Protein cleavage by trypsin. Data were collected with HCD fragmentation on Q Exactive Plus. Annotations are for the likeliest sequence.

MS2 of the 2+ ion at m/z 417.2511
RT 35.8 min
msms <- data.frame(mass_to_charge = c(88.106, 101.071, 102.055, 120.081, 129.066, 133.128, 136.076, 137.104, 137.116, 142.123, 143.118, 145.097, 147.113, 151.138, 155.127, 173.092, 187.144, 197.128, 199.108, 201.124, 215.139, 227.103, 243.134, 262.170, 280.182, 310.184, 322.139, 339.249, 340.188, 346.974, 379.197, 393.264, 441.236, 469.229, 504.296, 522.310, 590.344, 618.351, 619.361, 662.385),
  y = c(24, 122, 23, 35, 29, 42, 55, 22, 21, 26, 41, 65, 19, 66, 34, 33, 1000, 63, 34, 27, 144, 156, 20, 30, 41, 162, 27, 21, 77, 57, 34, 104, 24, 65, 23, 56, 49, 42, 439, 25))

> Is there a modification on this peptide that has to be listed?
Yes. Mods: a SILAC label on K7.

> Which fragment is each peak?
| m/z | ion |
|---|---|
| 187.144 | a2 |
| 619.361 | y5 |
| 310.184 | y5++ |
| 227.103 | int PE |
| 215.139 | b2 |
| 393.264 | y3 |
| 340.188 | int IPE |
| 151.138 | y1 |
| 469.229 | int PELE |
| 197.128 | b2-H2O |
| 522.310 | y4 |
| 133.128 | y1-H2O |
| 280.182 | y2 |
| 199.108 | int PE-CO |
| 262.170 | y2-H2O |
| 441.236 | b4 |
| 102.055 | imm. E |
| 504.296 | y4-H2O |
| 243.134 | int EL |

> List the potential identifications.
1. TIPELEK[+4.0251]: 99%

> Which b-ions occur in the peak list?
b2 and b4.

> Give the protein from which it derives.
Centrosomal protein of 290 kDa (CEP290, O15078), residues 2126 to 2132.

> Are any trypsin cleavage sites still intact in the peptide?
The peptide contains none.

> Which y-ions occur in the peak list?
y1, y2, y3, y4 and y5.